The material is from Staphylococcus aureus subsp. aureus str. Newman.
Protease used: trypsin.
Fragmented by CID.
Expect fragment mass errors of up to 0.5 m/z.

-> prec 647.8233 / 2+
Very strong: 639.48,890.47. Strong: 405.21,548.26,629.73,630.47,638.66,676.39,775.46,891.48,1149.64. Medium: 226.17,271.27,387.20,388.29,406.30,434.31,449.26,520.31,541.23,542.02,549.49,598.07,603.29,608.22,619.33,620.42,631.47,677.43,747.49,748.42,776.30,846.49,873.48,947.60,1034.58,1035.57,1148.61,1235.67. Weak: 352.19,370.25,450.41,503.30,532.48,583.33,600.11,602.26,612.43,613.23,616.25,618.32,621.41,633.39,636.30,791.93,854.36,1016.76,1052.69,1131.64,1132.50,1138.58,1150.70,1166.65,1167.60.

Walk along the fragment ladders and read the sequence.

Precursor m/z = 647.8233, charge = 2+, neutral mass = 1293.632 Da.

y series read C-terminus first; origin at water plus a proton (19.018):
y 405.21: +386.19 = an unread stretch
y 520.31: +115.10 = D
y 619.33: +99.02 = V
y 747.49: +128.16 = K/Q
y 846.49: +99.00 = V
y 1138.58: +292.09 = a gap (could be E + Y, in either order)
Spacing between the final y ion and MH+: 156.06 = R

b-ion series, N-terminus onward, starting at 1.007 (a proton):
b 449.26: +448.25 = an unread stretch
b 548.26: +99.00 = V
b 676.39: +128.13 = K/Q
b 775.46: +99.07 = V
b 890.47: +115.01 = D
b 947.60: +57.13 = G
b 1034.58: +86.98 = S
b 1148.61: +114.03 = N
From: last b ion; to: whole peptide (MH+ - H2O); difference: 128.02 = K/Q

The steps fix R(292.09 Da)V(K/Q)VDGSN(K/Q), where a mass stands for residues that they leave open.

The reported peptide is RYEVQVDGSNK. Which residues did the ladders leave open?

The gap of 292.09 is YE, calculated 292.106.
Peptide mass: 1293.631 Da (calculated).

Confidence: 99%
Fragment assignments: y4-H2O 387.20; y4 405.21; y4 M+1 406.30; b3 449.26; b3 M+1 450.41; y5-NH3 503.30; y5 520.31; b4 548.26; y6-NH3 602.26; y6 619.33; prec-H2O^2 638.66; b5 676.39; b5 M+1 677.43; y7 747.49; y7 M+1 748.42; b6 775.46; b6 M+1 776.30; y8 846.49; b7-NH3 873.48; b7 890.47; b7 M+1 891.48; b8 947.60; b9 1034.58; b9 M+1 1035.57; b10-NH3 1131.64; y10 1138.58; b10 1148.61